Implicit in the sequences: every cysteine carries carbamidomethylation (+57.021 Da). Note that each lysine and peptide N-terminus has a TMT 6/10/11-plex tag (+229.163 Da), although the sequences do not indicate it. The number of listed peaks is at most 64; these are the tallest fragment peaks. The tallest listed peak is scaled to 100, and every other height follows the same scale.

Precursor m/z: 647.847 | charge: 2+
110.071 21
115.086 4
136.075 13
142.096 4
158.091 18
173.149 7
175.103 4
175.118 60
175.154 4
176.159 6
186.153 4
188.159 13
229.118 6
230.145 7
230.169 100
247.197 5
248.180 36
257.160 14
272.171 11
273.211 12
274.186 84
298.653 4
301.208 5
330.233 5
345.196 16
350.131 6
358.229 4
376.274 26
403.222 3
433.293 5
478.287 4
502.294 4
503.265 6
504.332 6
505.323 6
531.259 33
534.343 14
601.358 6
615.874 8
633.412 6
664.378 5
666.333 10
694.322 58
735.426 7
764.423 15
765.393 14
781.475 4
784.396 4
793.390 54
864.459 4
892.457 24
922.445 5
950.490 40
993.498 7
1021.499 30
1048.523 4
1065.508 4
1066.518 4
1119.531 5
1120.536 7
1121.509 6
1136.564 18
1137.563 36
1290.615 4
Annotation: {"y1": 175.118, "y2": 274.186, "y4": 502.294, "y5": 601.358, "y6": 764.423, "y8": 950.490, "b1": 345.196, "b3": 531.259, "b4": 694.322, "b5": 793.390, "b6": 892.457, "b7": 1021.499, "y1-NH3": 158.091, "y2-NH3": 257.160, "a3": 503.265, "a5": 765.393, "a6": 864.459, "a7": 993.498, "int. VE": 229.118, "int. GEY": 350.131, "Y immonium": 136.075, "whole tag": 230.169}
Best candidate: DGEYVVEVR
Match confidence: 0.99
Alternatives: none
Mods: only the fixed ones; Monoisotopic mass: 1293.6768 Da; Intensity explained: 63%; Cleavages seen: 7 of 8; Residues the ladder does not order: G2-E3

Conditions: The study covers Homo sapiens and Mus musculus. Experimental condition: method: TMT isobaric labelling, high pH reversed-phase fractionation, nanoLC-MS/MS DDA; fraction: fraction 3. Enzymatic digestion was performed using trypsin. The fragmentation method was HCD.